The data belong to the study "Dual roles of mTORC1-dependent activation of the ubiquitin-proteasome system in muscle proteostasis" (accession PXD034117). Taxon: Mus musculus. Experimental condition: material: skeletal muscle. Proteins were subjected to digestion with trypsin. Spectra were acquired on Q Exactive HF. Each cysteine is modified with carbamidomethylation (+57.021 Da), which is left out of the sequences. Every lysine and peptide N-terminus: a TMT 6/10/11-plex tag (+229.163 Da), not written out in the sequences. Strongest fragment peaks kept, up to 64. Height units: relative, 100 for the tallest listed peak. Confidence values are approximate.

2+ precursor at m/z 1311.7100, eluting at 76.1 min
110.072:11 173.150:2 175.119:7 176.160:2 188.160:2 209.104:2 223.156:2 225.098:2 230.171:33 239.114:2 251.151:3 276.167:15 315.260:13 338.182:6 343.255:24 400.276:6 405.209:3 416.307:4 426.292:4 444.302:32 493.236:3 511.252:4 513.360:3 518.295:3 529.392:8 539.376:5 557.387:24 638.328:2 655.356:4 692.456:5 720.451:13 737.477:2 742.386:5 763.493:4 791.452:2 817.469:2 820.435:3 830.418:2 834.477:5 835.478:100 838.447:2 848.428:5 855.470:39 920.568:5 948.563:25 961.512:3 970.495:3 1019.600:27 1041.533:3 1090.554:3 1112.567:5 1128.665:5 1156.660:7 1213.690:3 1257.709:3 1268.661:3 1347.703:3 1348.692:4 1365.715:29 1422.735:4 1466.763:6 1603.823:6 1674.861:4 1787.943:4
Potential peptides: {"LTLYDIAHTPGVAADLSHIETR": 0.99}
Formula: C114[13C]4H189N30[15N]O36
Theoretical neutral mass: 2621.4016 Da
Bonds covered: 20 of 21
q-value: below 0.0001
Source protein: Malate dehydrogenase, mitochondrial (Mdh2, P08249)
Location: 53-74
Species: Mus musculus
Peak annotations: 175.119: y1, 276.167: y2, 405.209: y3, 518.295: y4, 655.356: y5, 742.386: y6, 855.470: y7, 970.495: y8, 1041.533: y9, 1112.567: y10, 1268.661: y12, 1365.715: y13, 1466.763: y14, 1603.823: y15, 1674.861: y16, 1787.943: y17, 343.255: b1, 444.302: b2, 557.387: b3, 720.451: b4, 835.478: b5, 948.563: b6, 1019.600: b7, 1156.660: b8, 1257.709: b9, 791.452: b13++, 638.328: y5-NH3, 838.447: y7-NH3, 1347.703: y13-H2O, 1348.692: y13-NH3, 426.292: b2-H2O, 539.376: b3-H2O, 817.469: b5-H2O, 315.260: a1, 416.307: a2, 529.392: a3, 692.456: a4, 920.568: a6, 1128.665: a8, 209.104: int. AH, 223.156: int. HI-CO, 225.098: int. SH, 239.114: int. HT, 251.151: int. HI, 338.182: int. LSH, 511.252: int. PGVAAD, 110.072: Imm-H, 230.171: intact tag